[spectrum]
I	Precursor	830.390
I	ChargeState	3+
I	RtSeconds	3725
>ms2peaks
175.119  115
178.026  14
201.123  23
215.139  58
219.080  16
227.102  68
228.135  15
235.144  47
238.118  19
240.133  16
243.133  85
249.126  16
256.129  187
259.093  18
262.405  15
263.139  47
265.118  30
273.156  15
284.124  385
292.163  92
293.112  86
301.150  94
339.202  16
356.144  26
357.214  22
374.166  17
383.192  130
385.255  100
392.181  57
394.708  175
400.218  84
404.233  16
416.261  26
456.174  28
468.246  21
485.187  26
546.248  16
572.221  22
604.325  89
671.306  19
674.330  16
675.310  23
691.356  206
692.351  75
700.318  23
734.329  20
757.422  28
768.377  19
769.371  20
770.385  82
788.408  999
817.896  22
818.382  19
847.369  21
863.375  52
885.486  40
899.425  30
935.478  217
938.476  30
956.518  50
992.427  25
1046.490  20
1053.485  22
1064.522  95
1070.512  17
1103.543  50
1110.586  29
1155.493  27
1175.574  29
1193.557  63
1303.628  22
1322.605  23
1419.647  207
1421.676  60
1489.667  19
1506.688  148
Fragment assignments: y1 175.119; internal PE 227.102; internal VY-CO 235.144; internal EE 259.093; internal VY 263.139; internal YE-CO 265.118; a2 273.156; b2-NH3 284.124; internal YK 292.163; internal YE 293.112; b2 301.150; internal PEE 356.144; b3-NH3 383.192; internal EVY 392.181; y7++ 394.708; b3 400.218; y3 416.261; internal YEY 456.174; y8++ 468.246; internal PEEE 485.187; y5 604.325; y6-NH3 674.330; y6 691.356; y7 788.408; y14++ 817.896; y15++ 899.425; y8 935.478; b8-NH3 1053.485; y9 1064.522; b8 1070.512; y10 1193.557; y11 1322.605; y12 1419.647; y13-NH3 1489.667; y13 1506.688
Interpretation: [+43.0058]-KEVYEYKSPEEEFPSGMLQR
Estimated confidence: 0.55
Close rivals: K[+43.0058]EVYEYKSPEEEFPSGMLQR [0.35]
The fragments leave the site open.
Source protein: Rho GDP-dissociation inhibitor (DPMN_025019, A0A9D4LPZ7) | Location: 9-28 | Protein's organism: Dreissena polymorpha

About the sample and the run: Species of origin: Dreissena polymorpha. For digestion, trypsin was used. Data were collected on Q Exactive HF.